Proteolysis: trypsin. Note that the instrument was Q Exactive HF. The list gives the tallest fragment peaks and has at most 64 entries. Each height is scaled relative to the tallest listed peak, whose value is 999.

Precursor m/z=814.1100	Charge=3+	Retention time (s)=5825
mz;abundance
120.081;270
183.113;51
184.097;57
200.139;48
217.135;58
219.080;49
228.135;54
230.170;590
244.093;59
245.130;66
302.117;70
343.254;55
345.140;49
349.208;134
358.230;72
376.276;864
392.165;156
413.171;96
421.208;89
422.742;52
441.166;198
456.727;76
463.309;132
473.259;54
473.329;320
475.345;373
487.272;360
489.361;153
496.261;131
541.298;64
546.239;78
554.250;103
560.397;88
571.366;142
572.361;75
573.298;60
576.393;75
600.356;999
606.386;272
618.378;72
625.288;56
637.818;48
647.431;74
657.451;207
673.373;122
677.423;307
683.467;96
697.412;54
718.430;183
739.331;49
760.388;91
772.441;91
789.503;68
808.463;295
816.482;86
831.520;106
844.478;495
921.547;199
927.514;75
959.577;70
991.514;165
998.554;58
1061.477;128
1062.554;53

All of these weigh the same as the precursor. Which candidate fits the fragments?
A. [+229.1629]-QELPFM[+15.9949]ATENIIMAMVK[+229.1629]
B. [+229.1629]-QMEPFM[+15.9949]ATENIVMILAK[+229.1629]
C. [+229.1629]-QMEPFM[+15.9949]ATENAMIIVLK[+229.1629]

It is A, [+229.1629]-QELPFM[+15.9949]ATENIIMAMVK[+229.1629]. Match counts for b and y ions: 13 for A, 3 for B and 4 for C.

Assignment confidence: secure, 99%
Ions assigned: 120.081 F immonium, 200.139 internal NI-28, 217.135 internal PF-28, 219.080 internal M[+15.9949]A, 228.135 internal NI, 230.170 whole tag, 244.093 internal EN, 245.130 internal PF, 345.140 internal TEN, 358.230 b1, 376.276 y1, 392.165 internal PFM[+15.9949], 475.345 y2, 487.272 b2, 572.361 a3, 600.356 b3, 606.386 y3, 677.423 y4, 697.412 b4, 808.463 y5, 816.482 a5, 844.478 b5, 921.547 y6, 927.514 b6-64, 991.514 b6, 998.554 b7-64, 1062.554 b7
Probably mixed in: [+229.1629]-IVEFLQSFDEITAM[+15.9949]TGDGVNDAPALK[+229.1629] (4+), giving 489.361 y2, 560.397 y3, 571.366 b3, 657.451 y4, 718.430 b4, 831.520 b5, 959.577 b6